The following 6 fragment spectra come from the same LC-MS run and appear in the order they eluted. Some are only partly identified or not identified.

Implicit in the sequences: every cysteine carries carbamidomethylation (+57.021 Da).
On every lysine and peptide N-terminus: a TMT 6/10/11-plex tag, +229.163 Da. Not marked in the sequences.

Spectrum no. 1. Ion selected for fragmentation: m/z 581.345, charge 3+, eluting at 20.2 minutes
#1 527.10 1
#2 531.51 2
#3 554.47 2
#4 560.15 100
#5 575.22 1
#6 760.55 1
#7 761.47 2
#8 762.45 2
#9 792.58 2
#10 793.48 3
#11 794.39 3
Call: EM[Oxidation]EQFVKK
Chance of being right: 0.60
Next best: n/a
Annotation: 554.47 y_5^2+

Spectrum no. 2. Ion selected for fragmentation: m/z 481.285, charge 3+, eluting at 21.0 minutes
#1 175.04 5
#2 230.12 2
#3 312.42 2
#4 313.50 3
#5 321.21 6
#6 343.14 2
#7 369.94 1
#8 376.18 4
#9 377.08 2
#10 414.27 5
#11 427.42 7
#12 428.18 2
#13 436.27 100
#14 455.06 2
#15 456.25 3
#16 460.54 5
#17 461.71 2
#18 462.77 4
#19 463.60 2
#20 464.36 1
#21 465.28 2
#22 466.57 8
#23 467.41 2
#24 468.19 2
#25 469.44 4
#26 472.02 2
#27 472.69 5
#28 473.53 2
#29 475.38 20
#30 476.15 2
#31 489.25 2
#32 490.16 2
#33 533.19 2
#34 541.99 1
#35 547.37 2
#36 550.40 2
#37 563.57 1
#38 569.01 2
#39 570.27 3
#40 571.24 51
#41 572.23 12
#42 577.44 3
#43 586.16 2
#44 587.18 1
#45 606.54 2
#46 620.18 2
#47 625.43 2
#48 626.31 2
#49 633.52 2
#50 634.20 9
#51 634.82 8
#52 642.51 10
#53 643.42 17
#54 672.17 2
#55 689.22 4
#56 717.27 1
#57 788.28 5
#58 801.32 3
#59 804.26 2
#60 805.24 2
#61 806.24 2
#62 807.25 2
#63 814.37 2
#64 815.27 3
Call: LLDTERPVNR
Chance of being right: 0.95
Next best: n/a
Modifications: only the fixed ones; Theoretical neutral mass: 1440.8252 Da; Backbone bonds with an ion: 5 of 9; From protein: Extracellular sulfatase Sulf-2 (SULF2, Q8IWU5); Residues the ladder does not order: L1-L2, T4-E5, R6-V8
Annotation: 175.04 y_1, 321.21 y_5^2+, 436.27 y_7^2+, 456.25 b_2, 571.24 b_3, 801.32 b_5, 577.44 b_8^2+, 634.20 b_9^2+, 475.38 precursor-H2O^3+, 572.23 b_3 isotope

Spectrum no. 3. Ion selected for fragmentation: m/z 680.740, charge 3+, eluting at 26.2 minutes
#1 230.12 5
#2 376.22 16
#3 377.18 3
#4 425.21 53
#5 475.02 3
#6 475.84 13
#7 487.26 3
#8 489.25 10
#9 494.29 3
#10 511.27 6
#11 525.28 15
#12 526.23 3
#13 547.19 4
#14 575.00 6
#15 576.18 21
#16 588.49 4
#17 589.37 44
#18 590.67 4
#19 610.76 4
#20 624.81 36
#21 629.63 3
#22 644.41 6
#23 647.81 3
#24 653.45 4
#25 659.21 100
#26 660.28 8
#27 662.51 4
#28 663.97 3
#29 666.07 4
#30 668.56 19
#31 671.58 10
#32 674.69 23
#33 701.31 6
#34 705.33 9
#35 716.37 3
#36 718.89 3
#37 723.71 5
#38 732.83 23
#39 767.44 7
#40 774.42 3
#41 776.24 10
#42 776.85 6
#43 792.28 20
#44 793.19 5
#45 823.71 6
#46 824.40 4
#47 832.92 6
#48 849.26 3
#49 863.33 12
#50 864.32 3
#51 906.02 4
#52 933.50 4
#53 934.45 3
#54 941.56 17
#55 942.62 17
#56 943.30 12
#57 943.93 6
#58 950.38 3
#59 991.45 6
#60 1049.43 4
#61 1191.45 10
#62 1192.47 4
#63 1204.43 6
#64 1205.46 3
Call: KFDTVQASESLK
Chance of being right: 0.99
Next best: n/a
Modifications: only the fixed ones; Theoretical neutral mass: 2039.1871 Da; Backbone bonds with an ion: 9 of 11; From protein: tRNA (carboxymethyluridine(34)-5-O)-methyltransferase ALKBH8 (ALKBH8, Q96BT7); Residues the ladder does not order: K1-D3
Annotation: 376.22 y_1, 489.25 y_2, 576.18 y_3, 705.33 y_4, 792.28 y_5, 863.33 y_6, 991.45 y_7, 1191.45 y_9, 425.21 b_3^2+, 950.38 b_4, 475.84 b_4^2+, 1049.43 b_5, 525.28 b_5^2+, 589.37 b_6^2+, 624.81 b_7^2+, 668.56 b_8^2+, 732.83 b_9^2+, 776.24 b_10^2+, 832.92 b_11^2+, 716.37 b_2-H2O, 659.21 b_8-H2O^2+, 674.69 precursor-H2O^3+, 377.18 y_1 isotope, 793.19 y_5 isotope, 864.32 y_6 isotope, 1192.47 y_9 isotope

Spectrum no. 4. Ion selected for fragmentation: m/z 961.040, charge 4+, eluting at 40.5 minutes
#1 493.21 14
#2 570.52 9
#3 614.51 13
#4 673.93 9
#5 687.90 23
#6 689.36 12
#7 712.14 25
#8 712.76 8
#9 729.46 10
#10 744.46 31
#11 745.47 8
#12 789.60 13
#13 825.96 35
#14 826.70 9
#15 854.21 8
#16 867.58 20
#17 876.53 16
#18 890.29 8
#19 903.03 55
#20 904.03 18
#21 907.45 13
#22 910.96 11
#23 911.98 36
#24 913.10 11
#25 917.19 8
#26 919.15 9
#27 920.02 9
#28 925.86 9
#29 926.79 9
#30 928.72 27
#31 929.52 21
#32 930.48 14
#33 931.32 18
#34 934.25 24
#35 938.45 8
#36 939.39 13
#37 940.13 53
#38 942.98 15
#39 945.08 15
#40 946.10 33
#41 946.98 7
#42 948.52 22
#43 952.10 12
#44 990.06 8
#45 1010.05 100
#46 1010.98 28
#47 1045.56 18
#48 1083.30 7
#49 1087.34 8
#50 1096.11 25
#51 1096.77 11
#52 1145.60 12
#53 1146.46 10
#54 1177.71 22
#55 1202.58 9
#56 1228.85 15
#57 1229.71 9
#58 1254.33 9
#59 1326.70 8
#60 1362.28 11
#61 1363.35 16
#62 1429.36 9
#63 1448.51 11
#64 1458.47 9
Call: GPEKDIEFIYTAPSSAVCGVSLDVGGKK
Chance of being right: 0.90
Next best: n/a
Modifications: only the fixed ones; Theoretical neutral mass: 3840.1155 Da; Backbone bonds with an ion: 10 of 27; From protein: Metalloproteinase inhibitor 2 (TIMP2, P16035); Residues the ladder does not order: G1-D5, I6-E7, P13-A16, C18-D23, V24-K28
Annotation: 789.60 y_11^2+, 1010.05 y_16^2+, 673.93 y_16^3+, 1045.56 y_17^2+, 1096.11 y_18^2+, 1177.71 y_19^2+, 493.21 b_5^2+, 614.51 b_7^2+, 687.90 b_8^2+, 744.46 b_9^2+, 825.96 b_10^2+, 876.53 b_11^2+, 911.98 b_12^2+, 1083.30 b_16^2+, 1448.51 b_23^2+, 928.72 y_5-H2O, 929.52 y_5-H2O isotope

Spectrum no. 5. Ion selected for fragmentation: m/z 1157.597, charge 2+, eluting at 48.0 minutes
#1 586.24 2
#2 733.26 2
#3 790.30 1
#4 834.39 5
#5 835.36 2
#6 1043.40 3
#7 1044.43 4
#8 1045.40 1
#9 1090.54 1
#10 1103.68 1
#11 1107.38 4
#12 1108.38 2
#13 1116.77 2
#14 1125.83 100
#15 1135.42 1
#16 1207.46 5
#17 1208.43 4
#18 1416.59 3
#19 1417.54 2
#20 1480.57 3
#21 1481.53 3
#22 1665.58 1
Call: GLGEFTPLYPM[Oxidation]LFGGGQER
Chance of being right: 0.90
Next best: n/a
Modifications: oxidation on M11; Theoretical neutral mass: 2313.1666 Da; Backbone bonds with an ion: 4 of 18; From protein: Selenocysteine lyase (SCLY, Q96I15); Residues the ladder does not order: G1-E4, F5-T6, P7-L8, P10-R19
Annotation: 1107.38 y_10, 1480.57 y_13, 586.24 b_4, 834.39 b_6, 1044.43 b_8, 1207.46 b_9, 835.36 b_6 isotope, 1045.40 b_8 isotope, 1108.38 y_10 isotope, 1208.43 b_9 isotope, 1481.53 y_13 isotope

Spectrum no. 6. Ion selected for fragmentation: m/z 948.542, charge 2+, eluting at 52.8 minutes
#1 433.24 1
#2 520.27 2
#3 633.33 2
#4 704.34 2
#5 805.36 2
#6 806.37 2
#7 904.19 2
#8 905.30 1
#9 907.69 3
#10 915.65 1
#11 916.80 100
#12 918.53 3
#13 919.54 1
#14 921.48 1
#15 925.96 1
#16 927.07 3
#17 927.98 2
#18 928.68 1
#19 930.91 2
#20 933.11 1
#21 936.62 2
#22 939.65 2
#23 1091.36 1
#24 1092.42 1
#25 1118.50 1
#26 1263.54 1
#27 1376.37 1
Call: QSM[Oxidation]WSLLTALSGK
Chance of being right: 0.90
Next best: n/a
Modifications: oxidation on M3; Theoretical neutral mass: 1895.0592 Da; Backbone bonds with an ion: 6 of 12; From protein: Condensin complex subunit 2 (NCAPH, Q15003); Residues the ladder does not order: Q1-L6, G12-K13
Annotation: 433.24 y_2, 520.27 y_3, 633.33 y_4, 704.34 y_5, 805.36 y_6, 918.53 y_7, 1263.54 b_9, 919.54 y_7 isotope

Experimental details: The sample was prepared from Homo sapiens. Experimental condition: material: cultured cells (cell lysate); medium: RPMI with 10% FBS. Proteins were proteolysed with trypsin. The measurements used Orbitrap Fusion Lumos as the mass spectrometer and CID for fragmentation. Fragments were measured at unit resolution, so match them within 0.5 m/z.